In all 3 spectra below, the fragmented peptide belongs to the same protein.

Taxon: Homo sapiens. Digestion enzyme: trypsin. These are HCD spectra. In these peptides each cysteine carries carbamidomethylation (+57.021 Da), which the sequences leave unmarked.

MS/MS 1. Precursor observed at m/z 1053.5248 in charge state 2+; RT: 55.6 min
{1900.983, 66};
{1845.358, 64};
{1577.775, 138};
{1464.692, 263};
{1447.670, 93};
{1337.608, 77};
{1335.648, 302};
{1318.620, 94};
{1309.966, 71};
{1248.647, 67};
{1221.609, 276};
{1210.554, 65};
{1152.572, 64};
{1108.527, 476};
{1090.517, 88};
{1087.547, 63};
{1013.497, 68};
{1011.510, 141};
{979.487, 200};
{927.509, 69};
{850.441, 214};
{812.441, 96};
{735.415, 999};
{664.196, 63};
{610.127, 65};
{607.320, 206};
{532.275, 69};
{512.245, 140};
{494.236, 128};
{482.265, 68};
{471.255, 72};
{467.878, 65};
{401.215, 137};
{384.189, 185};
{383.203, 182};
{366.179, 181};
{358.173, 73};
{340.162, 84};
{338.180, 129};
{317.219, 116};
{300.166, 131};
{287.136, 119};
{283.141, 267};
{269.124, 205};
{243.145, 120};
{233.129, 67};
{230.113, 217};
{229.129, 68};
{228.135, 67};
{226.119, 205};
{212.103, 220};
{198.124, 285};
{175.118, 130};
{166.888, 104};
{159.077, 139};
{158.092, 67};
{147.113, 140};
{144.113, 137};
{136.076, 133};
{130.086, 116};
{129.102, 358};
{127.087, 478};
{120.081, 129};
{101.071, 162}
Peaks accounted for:
147.113: y1
317.219: y3
735.415: y6
850.441: y7
979.487: y8
1108.527: y9
1221.609: y10
1335.648: y11
1464.692: y12
1577.775: y13
243.145: b2
300.166: b3
401.215: b4
129.102: y1-18
130.086: y1-17
1090.517: y9-18
1318.620: y11-17
1447.670: y12-17
226.119: b2-17
283.141: b3-17
383.203: b4-18
384.189: b4-17
512.245: b5-17
144.113: a1
159.077: internal GT
212.103: internal TQ-18
228.135: internal NI
230.113: internal TQ
269.124: internal GTQ-18
287.136: internal GTQ
358.173: internal AGTQ
101.071: Q immonium
120.081: F immonium
Candidate: (carb)-KAGTQIENIEEDFRDGLK
Probability: 0.98

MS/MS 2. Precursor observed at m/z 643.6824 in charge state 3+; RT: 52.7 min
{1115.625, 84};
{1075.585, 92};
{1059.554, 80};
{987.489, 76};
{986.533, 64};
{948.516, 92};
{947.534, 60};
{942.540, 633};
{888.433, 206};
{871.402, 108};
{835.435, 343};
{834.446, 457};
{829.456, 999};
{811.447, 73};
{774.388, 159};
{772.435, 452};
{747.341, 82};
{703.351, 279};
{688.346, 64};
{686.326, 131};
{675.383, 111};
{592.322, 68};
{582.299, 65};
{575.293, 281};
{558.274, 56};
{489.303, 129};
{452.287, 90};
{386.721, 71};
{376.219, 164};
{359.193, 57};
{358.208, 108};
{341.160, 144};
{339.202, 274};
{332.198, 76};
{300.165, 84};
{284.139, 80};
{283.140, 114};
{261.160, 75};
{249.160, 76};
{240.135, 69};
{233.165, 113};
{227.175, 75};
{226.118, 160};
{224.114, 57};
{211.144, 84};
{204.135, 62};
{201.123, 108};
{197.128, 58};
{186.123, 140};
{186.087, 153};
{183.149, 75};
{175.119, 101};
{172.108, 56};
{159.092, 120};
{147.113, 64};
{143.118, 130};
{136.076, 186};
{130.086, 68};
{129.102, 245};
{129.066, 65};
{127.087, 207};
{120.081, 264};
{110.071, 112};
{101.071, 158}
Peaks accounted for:
147.113: y1
376.219: y3
489.303: y4
675.383: y5
772.435: y6
386.721: y6(2+)
829.456: y7
942.540: y8
172.108: b1
300.165: b2
575.293: b5
703.351: b6
774.388: b7
888.433: b8
129.102: y1-18
130.086: y1-17
358.208: y3-18
359.193: y3-17
811.447: y7-18
283.140: b2-17
686.326: b6-17
871.402: b8-17
129.066: internal GA
186.087: internal AN
284.139: internal PW
341.160: internal GPW
101.071: Q immonium
120.081: F immonium
159.092: W immonium
Candidate: (carb)-KQFGAQANVIGPWIQTK
Probability: 0.99

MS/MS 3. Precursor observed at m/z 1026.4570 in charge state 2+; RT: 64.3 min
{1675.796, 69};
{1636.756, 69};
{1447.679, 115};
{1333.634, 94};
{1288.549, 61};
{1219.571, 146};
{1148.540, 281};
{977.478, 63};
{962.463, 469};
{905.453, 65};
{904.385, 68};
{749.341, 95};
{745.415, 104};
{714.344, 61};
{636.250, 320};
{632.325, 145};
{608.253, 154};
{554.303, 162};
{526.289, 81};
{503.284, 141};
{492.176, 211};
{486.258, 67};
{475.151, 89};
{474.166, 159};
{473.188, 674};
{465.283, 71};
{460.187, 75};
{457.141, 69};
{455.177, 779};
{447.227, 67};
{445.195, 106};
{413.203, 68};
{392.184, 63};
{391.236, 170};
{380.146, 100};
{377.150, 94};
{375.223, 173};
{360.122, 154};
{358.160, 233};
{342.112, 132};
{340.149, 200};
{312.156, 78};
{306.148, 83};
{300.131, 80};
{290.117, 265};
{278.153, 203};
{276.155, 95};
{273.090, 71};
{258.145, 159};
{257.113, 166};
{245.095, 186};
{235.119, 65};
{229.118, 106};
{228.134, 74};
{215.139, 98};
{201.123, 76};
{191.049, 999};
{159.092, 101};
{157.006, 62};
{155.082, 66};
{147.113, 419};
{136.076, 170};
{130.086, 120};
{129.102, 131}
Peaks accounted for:
147.113: y1
276.155: y2
375.223: y3
503.284: y4
632.325: y5
745.415: y6
905.453: y7
962.463: y8
1148.540: y9
1219.571: y10
1333.634: y11
1447.679: y12
1675.796: y14
191.049: b1
290.117: b2
377.150: b3
492.176: b4
904.385: b8
129.102: y1-18
130.086: y1-17
258.145: y2-18
486.258: y4-17
474.166: b4-18
201.123: internal DI-28
228.134: internal IN
229.118: internal DI
300.131: internal NNA
460.187: internal GCLE
159.092: W immonium
Candidate: (carb)-M(ox)VSDINNAWGCLEQVEK
Probability: 0.90

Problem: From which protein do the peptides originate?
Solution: Alpha-actinin-1 (ACTN1, P12814).

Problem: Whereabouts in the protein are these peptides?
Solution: KAGTQIENIEEDFRDGLK (47-64), MVSDINNAWGCLEQVEK (360-376), KQFGAQANVIGPWIQTK (633-649).

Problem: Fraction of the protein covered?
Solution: In residues: 52 of 892, or 6%.